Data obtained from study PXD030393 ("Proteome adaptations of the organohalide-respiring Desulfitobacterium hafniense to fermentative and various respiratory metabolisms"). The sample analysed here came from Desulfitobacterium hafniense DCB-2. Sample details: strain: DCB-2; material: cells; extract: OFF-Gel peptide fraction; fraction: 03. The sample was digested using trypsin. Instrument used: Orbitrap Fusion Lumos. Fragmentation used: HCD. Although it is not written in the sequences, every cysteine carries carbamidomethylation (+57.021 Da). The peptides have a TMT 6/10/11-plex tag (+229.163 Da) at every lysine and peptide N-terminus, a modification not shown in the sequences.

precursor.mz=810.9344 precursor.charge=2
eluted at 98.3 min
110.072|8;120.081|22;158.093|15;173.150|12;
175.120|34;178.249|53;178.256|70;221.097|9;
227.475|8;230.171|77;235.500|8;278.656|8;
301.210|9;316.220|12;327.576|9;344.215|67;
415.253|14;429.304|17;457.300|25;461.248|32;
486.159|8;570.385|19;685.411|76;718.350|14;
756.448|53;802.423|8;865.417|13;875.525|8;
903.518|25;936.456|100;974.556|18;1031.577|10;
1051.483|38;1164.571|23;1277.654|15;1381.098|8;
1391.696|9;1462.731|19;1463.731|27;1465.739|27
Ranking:
1) NLLDAFAGESQAR (0.99)
Formula: C67[13C]4H114N19[15N]O23
Calculated monoisotopic mass: 1619.8470 Da
Mass error: +4.5 ppm
Share of listed intensity explained: 70%
Bond coverage: 10 of 12
From protein: Rubrerythrin (Dhaf_2235, B8FSQ7)
Position in protein: 226-238
Protein's organism: Desulfitobacterium hafniense
Observed mass: 1619.854 Da
Stretches of unproven order: S10-A12
Explained peaks:
m/z 175.12: y1
m/z 461.25: y4
m/z 718.35: y7
m/z 865.42: y8
m/z 936.46: y9
m/z 1051.48: y10
m/z 1164.57: y11
m/z 1277.65: y12
m/z 344.22: b1
m/z 457.30: b2
m/z 570.39: b3
m/z 685.41: b4
m/z 756.45: b5
m/z 903.52: b6
m/z 974.56: b7
m/z 1031.58: b8
m/z 158.09: y1-NH3
m/z 316.22: a1
m/z 429.30: a2
m/z 875.53: a6
m/z 802.42: precursor-NH3^2
m/z 120.08: imm F
m/z 230.17: whole tag